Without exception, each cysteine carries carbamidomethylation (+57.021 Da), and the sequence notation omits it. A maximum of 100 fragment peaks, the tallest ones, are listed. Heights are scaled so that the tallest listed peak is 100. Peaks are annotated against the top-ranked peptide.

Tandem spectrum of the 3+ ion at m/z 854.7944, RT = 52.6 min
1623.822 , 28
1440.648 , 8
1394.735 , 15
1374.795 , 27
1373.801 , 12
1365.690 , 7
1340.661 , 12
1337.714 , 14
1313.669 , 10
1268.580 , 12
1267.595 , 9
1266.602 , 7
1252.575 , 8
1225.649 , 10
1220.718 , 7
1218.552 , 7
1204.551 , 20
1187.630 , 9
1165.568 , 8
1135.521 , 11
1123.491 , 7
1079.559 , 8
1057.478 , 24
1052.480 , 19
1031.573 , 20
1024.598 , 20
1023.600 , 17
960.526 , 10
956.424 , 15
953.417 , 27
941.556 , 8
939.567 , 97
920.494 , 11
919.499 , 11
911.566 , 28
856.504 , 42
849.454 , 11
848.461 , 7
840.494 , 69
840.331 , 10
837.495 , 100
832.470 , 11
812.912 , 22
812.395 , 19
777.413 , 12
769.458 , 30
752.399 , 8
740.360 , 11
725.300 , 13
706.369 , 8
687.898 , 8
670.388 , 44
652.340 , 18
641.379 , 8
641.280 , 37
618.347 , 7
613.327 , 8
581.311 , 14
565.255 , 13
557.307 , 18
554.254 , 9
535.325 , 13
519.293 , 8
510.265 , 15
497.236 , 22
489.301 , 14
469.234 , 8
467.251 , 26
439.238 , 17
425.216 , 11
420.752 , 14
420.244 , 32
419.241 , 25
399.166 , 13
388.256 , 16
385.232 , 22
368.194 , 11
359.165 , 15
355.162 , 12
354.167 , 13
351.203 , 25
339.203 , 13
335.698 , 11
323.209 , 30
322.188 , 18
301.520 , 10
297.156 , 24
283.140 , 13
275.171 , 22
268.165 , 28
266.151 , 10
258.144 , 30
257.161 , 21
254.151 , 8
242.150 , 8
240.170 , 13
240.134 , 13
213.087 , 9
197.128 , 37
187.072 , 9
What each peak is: 275.171 [y2 +QK], 388.256 [y3 +L], 489.301 [y4 +T], 618.347 [y5 +E], 832.470 [y7 +TL], 960.526 [y8 +Q], 1031.573 [y9 +A], 1225.649 [y11 +GH], 613.327 [y11²⁺], 1340.661 [y12 +D], 1623.822 [y14 +PW], 812.395 [y14²⁺], 359.165 [b3 +RSD], 557.307 [b5 +VV], 670.388 [b6 +I], 335.698 [b6²⁺], 769.458 [b7 +V], 385.232 [b7²⁺], 840.494 [b8 +A], 420.752 [b8²⁺], 939.567 [b9 +V], 1337.714 [b12 +PWD], 1394.735 [b13 +G], 257.161 [y2-H2O], 258.144 [y2-NH3], 1079.559 [b20-NH3²⁺], 911.566 [a9], 268.165 [internal-AVP], 399.166 [internal-PWD]
Candidate: RSDVVIVAVPWDGHAQTLETLQK
Confidence in the match: near certain
Other contenders: none
Formula: C114H184N32O35
Intensity explained: 37%
Backbone bonds with an ion: 16 of 22
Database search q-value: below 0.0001
Neutral mass: 2561.361 Da
Order not fixed by the main ion series: R1-D3, P10-W11, T17-L18, Q22-K23
Probably co-isolated: GLGDDSLVLDCGADFR [z=2] - 322.188 [y2], 725.300 [y6], 840.331 [y7], 953.417 [y8], 1052.480 [y9], 1165.568 [y10]

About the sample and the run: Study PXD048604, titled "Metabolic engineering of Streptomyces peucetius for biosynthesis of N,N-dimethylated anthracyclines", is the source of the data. Source species: Streptomyces peucetius subsp. caesius. Proteins were subjected to digestion with trypsin. Mass spectrometer Q Exactive HF, fragmentation HCD.